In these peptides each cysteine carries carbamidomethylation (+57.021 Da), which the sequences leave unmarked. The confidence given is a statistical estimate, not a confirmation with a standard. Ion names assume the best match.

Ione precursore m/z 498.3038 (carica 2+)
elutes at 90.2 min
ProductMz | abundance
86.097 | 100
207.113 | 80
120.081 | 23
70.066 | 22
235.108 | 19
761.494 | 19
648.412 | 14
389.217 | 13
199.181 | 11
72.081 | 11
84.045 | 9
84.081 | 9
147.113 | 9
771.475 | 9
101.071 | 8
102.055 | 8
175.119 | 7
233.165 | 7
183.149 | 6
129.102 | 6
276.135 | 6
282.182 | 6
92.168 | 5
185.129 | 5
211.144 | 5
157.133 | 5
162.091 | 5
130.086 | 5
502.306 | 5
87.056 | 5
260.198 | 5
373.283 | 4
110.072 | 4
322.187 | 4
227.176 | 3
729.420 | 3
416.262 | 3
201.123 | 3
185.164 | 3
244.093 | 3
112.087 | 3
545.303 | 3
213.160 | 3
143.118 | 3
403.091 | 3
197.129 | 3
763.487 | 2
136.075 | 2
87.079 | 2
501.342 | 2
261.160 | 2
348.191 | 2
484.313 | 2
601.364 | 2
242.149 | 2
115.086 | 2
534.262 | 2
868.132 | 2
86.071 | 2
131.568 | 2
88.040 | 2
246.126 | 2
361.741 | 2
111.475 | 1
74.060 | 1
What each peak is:
147.113 → y1
260.198 → y2
373.283 → y3
501.342 → y4
648.412 → y5
761.494 → y6
235.108 → b2
348.191 → b3
129.102 → y1-H2O
130.086 → y1-NH3
484.313 → y4-NH3
207.113 → a2
199.181 → internal LL-CO
227.176 → internal LL
233.165 → internal FL-CO
242.149 → internal QL
261.160 → internal FL
276.135 → internal FQ
389.217 → internal LFQ
502.306 → internal LFQL
84.045 → imm. Q-NH3
84.081 → imm. K-NH3
86.097 → imm. L/I
101.071 → imm. Q
120.081 → imm. F
Best hit: SFLFQLLK - firm
Mods: none
Calculated mass: 994.5852 Da
Precursor mass error: +7.9 ppm
Organism: Mus musculus
Order taken from the database: S1-F2

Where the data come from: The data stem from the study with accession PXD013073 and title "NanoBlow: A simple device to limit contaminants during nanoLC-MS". The sample derives from Mus musculus. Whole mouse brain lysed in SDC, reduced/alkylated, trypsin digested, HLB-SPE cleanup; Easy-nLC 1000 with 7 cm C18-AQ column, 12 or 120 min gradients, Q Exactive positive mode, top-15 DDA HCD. Proteolysis: trypsin. These are HCD spectra acquired on Q Exactive.